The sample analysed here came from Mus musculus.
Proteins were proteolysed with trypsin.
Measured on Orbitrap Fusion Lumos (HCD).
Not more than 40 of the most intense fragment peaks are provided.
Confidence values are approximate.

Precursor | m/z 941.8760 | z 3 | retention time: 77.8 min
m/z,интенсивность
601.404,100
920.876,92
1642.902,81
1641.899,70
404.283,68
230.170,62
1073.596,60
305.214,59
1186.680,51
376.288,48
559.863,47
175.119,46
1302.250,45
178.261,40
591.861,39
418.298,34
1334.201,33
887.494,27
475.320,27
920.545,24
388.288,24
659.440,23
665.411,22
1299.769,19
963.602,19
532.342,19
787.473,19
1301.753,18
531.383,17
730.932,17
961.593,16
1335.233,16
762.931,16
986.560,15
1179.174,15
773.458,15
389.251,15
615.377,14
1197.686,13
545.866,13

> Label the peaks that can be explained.
175.12 [y1 +R]; 389.25 [y3 +TI]; 601.40 [y5 +LV]; 773.46 [y7 +GD]; 887.49 [y8 +N]; 986.56 [y9 +V]; 1073.60 [y10 +S]; 1186.68 [y11 +I]; 1299.77 [y12 +I]; 1641.90 [y15 +PNM]; 404.28 [b1 +(+304.21)-V]; 475.32 [b2 +A]; 532.34 [b3 +G]; 591.86 [b6++ +M(+15.99)AK(+304.21)]; 762.93 [b9++ +PNM]; 615.38 [b4-CH4SO]; 376.29 [a1]; 920.55 [parent-CH4SO+++]; 305.21 [intact tag]; 1642.90 [y15 13C]

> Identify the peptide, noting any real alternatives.
(+304.21)-VAGM(+15.99)AK(+304.21)PNMIISVNGDLVTIR
Estimated confidence: 99%
Could also be: none close

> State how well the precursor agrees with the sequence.
Calculated m/z 941.8742 implies an error of +1.9 ppm.

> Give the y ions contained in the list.
y1, y3, y5, y7, y8, y9, y10, y11, y12 and y15.

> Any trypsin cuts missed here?
None present.

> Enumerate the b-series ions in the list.
b1, b2, b3, b6 and b9.